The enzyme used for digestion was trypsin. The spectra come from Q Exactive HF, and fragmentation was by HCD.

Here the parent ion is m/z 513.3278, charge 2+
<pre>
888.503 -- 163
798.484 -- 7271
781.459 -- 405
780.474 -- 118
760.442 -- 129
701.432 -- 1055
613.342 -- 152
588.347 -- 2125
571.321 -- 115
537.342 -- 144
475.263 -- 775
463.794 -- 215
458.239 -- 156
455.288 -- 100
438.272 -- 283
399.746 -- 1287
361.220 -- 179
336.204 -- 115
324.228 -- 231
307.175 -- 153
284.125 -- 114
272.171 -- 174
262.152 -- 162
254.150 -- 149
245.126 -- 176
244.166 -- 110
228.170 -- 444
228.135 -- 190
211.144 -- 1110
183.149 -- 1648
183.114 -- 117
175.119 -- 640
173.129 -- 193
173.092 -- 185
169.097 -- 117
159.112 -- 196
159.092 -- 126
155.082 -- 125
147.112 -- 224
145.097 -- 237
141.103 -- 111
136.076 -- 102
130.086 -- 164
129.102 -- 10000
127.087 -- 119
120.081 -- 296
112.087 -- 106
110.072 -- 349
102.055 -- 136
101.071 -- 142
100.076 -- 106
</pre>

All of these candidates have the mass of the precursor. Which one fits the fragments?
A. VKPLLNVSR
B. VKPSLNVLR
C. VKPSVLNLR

Best fit: A

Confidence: near certain
Ion assignments: 112.087 imm. R-NH3; 175.119 y1; 211.144 b2-NH3; 228.135 int. LN; 228.170 b2; 245.126 y2-NH3; 262.152 y2; 324.228 int. PLL; 361.220 y3; 399.746 y7 2+; 438.272 int. PLLN; 458.239 y4-NH3; 463.794 y8 2+; 475.263 y4; 537.342 int. PLLNV; 571.321 y5-NH3; 588.347 y5; 701.432 y6; 780.474 y7-H2O; 781.459 y7-NH3; 798.484 y7